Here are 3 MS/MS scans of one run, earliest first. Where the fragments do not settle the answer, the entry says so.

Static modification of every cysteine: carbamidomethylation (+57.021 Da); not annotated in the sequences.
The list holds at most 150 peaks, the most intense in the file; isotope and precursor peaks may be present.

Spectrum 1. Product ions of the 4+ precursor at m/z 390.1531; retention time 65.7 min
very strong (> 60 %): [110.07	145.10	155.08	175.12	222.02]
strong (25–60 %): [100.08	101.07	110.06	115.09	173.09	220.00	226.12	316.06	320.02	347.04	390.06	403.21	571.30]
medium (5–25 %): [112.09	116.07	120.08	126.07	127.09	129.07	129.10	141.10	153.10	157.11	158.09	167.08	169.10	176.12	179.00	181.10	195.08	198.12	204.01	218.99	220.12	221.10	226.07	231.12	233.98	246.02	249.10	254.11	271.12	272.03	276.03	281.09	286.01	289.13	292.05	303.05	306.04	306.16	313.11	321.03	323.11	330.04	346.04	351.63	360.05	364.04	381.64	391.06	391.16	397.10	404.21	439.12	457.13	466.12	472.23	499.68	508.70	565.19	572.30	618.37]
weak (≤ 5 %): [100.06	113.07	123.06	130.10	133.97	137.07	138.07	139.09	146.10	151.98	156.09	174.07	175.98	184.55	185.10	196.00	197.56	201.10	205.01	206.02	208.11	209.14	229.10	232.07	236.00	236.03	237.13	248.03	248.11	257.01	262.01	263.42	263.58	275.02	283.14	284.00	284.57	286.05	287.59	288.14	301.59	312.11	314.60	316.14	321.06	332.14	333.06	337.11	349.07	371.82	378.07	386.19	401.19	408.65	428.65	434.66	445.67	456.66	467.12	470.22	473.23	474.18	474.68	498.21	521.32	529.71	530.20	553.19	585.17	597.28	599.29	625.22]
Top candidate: unknown

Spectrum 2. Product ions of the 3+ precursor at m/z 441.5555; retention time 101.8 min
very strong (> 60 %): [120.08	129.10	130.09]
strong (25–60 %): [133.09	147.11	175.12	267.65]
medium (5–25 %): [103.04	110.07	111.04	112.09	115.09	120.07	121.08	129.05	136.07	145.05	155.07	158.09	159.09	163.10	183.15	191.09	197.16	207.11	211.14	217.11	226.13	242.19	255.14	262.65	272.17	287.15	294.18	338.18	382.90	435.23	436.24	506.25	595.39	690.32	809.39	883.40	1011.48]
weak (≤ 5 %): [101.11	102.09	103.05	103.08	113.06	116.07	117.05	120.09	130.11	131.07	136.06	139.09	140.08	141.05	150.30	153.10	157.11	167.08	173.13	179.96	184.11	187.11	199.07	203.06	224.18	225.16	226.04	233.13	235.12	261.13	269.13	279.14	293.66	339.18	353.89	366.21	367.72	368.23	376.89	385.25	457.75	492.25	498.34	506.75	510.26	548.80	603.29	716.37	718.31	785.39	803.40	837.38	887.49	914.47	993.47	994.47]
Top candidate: KLS(ph)TFRESFK
Certainty: fairly high
Lower-ranked matches: nothing close
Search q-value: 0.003
Assigned peaks:
147.11,y(1)
294.18,y(2)
510.26,y(4)
914.47,y(7)
242.19,b(2)
129.10,y(1)-H2O
130.09,y(1)-NH3
548.80,y(9)-H3PO4(2+)
224.18,b(2)-H2O
225.16,b(2)-NH3
101.11,a(1)
112.09,imm R-NH3
120.08,imm F
121.08,imm F isotope
130.11,y(1)-H2O isotope

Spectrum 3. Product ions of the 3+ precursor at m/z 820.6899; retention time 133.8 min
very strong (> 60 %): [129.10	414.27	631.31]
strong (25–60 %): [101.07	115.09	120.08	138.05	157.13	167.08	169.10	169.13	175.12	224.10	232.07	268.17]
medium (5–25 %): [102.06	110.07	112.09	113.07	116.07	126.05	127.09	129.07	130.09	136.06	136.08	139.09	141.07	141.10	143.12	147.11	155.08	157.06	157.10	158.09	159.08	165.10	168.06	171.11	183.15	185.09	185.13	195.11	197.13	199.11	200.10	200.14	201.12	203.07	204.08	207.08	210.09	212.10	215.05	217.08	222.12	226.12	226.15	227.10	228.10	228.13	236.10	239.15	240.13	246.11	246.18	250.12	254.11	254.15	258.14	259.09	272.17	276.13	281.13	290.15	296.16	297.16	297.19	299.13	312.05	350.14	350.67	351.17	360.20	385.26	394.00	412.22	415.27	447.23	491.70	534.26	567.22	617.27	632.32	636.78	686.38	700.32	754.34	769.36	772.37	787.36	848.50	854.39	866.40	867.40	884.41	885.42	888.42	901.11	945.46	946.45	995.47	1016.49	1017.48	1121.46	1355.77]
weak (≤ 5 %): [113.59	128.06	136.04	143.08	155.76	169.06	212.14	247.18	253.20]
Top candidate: unknown

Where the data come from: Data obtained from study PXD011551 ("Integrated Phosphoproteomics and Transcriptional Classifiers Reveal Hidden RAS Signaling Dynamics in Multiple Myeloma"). Sample organism: Homo sapiens. Cells lysed in guanidine HCl, trypsin digested, desalted on C18, phosphopeptides enriched by Fe3+-IMAC; nanoLC 3.5 h gradient on C18, Q Exactive Plus, data-dependent HCD, label-free. Conditions of this sample: health: multiple myeloma; strain: MM.1S; extract: phosphopeptide enrichment (Fe3+-IMAC). Proteins were subjected to digestion with trypsin. Mass spectrometer: Q Exactive Plus. Fragmentation method: HCD.